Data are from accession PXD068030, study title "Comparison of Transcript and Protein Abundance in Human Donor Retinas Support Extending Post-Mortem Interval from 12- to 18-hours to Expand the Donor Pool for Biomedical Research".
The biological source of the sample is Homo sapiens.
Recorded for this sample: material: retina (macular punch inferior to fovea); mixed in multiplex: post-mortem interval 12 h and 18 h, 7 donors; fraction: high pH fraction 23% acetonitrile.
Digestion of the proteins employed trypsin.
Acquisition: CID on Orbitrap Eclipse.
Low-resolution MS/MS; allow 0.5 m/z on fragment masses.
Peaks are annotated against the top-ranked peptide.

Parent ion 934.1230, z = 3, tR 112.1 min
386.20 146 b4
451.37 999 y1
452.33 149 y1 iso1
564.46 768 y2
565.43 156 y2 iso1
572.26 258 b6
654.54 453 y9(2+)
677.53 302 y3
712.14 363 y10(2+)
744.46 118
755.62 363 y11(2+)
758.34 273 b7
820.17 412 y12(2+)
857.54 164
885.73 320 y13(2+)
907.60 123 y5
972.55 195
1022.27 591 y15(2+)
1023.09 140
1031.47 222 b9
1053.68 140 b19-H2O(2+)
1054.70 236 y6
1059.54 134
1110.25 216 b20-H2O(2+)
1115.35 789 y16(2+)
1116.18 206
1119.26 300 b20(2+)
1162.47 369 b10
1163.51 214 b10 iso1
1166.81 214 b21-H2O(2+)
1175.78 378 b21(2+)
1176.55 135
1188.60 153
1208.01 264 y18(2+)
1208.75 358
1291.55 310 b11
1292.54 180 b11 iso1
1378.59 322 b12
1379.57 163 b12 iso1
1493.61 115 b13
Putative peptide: (+42.01)-TGNAGEWC(+57.02)LMESDPGVFTELIK(+304.21) (99%)
Calculated monoisotopic mass: 2799.3420 Da | Precursor error: +1.8 ppm | Bond coverage: 13 of 21 | From protein: Ubiquitin carboxyl-terminal hydrolase isozyme L5 (UCHL5, Q9Y5K5) | Observed mass: 2799.347 Da